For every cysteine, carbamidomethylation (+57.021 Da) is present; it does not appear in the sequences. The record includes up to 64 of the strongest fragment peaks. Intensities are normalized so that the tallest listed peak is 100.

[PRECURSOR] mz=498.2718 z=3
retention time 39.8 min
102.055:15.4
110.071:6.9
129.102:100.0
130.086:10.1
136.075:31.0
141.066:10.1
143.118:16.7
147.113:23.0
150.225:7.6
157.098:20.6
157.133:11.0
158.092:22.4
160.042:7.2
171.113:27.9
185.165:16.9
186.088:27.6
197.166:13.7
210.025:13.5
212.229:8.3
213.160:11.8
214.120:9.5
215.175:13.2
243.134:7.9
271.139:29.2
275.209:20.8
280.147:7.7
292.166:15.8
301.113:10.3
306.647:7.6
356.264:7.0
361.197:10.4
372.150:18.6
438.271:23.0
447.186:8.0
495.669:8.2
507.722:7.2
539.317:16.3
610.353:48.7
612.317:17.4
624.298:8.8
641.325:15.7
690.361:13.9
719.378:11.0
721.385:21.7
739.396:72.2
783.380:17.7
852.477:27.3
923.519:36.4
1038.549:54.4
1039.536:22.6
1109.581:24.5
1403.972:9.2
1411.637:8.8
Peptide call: LGVNADAIEATYKK
Estimated confidence: confident
Elemental formula: C66H109N17O22
Calculated monoisotopic mass: 1491.7933 Da
Bonds covered: 13 of 13
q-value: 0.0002
Precursor neutral mass: 1491.794 Da
Order taken from the database: none
Marked peaks: E immonium (102.055), y1-H2O (129.102), y1-NH3 (130.086), Y immonium (136.075), a2 (143.118), y1 (147.113), int GV (157.098), int NA-CO (158.092), b2 (171.113), int NA (186.088), int VN (214.120), int IE (243.134), int GVN (271.139), y2 (275.209), int YK (292.166), int NAD (301.113), y6-H2O^2 (361.197), int NADA (372.150), y3 (438.271), y4 (539.317), y5 (610.353), y11^2 (612.317), b7-NH3 (624.298), b7 (641.325), y13^2 (690.361), y6-H2O (721.385), y6 (739.396), y7 (852.477), y8 (923.519), y9 (1038.549), y10 (1109.581)

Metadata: Cleaved with trypsin. Acquisition: HCD on Q Exactive.